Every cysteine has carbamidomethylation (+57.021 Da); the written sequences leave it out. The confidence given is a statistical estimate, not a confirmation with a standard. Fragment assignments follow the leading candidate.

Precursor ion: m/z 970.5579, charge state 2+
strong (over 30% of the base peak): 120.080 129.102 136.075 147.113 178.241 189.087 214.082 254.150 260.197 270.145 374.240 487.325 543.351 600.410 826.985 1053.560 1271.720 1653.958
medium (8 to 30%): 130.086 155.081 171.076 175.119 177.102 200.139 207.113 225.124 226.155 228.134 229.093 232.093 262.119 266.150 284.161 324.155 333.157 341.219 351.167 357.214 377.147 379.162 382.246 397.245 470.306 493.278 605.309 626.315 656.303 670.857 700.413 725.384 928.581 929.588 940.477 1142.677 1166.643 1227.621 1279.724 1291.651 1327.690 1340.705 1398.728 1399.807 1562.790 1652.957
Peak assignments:
129.102	y1-H2O
130.086	y1-NH3
147.113	y1
171.076	b2-H2O
189.087	b2
254.150	VPG internal
260.197	y2
270.145	b3-H2O
341.219	NII internal
357.214	y3-NH3
374.240	y3
382.246	PGVK internal
487.325	y4
600.410	y5
605.309	b12-H2O++
626.315	PGVKED internal
670.857	b13++
700.413	y12++
826.985	y15++
928.581	y8
929.588	y8 13C
1142.677	y10
1227.621	b12
1271.720	y11
1340.705	b13
1399.807	y12
1652.957	y15
1653.958	y15 13C
Putative peptide: STVPGVKEDVTNIILNLK [firm, 99%]
PTMs: none | Chemical formula: C86H150N22O28 | Calculated monoisotopic mass: 1939.0990 Da | Precursor error: +1.2 ppm | Share of listed intensity explained: 51% | Bonds covered: 12 of 17 | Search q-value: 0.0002

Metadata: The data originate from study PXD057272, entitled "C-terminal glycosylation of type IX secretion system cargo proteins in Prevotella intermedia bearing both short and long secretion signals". The sample was obtained from Prevotella intermedia ATCC 25611 = DSM 20706. The sample: strain: ATCC 25611; medium: brain-heart infusion and tryptic soy broth with hemin, vitamin K and cysteine; time: 24 h growth. Proteins were subjected to digestion with trypsin. Acquisition instrument: Orbitrap Fusion Lumos.